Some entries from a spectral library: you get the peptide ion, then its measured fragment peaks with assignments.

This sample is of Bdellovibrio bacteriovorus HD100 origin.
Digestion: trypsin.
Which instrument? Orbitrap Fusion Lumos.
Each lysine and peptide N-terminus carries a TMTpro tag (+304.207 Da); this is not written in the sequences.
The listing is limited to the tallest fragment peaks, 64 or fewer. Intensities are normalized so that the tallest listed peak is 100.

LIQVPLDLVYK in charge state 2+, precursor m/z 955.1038
226.811	8	?
226.827	24	?
230.170	5	?
232.176	3	?
233.180	6	?
305.214	17	cleaved tag
326.170	10	internal PLD
380.236	2	?
388.286	4	?
390.303	19	a1
411.261	4	?
418.298	57	b1
429.772	2	?
439.254	9	internal PLDL
450.316	2	?
451.320	35	y1
503.387	6	a2
508.340	2	?
510.328	4	?
531.382	42	b2
538.323	6	internal PLDLV
548.410	4	?
613.380	3	?
614.383	55	y2
631.446	9	a3
658.438	4	?
659.440	88	b3
666.387	2	?
701.385	2	internal PLDLVY
713.451	18	y3
714.522	3	?
730.515	16	a4
745.368	2	?
757.508	4	?
758.509	93	b4
759.522	7	?
826.534	22	y4
847.495	4	?
858.537	4	?
922.535	3	?
941.564	12	y5
964.545	3	?
968.642	4	b6
990.565	4	?
991.563	5	?
994.576	4	?
996.584	5	?
1054.650	4	y6
1083.672	18	b7
1133.681	3	y7-H2O
1150.695	4	?
1151.698	100	y7
1196.755	9	b8
1250.763	16	y8
1295.830	10	b9
1361.802	3	y9-NH3
1378.828	7	y9
1458.891	4	b10
1491.909	8	y10
1731.045	2	?
1748.067	13	?
1749.062	21	?
1752.076	13	?
1754.084	13	?
Posterior probability: 0.99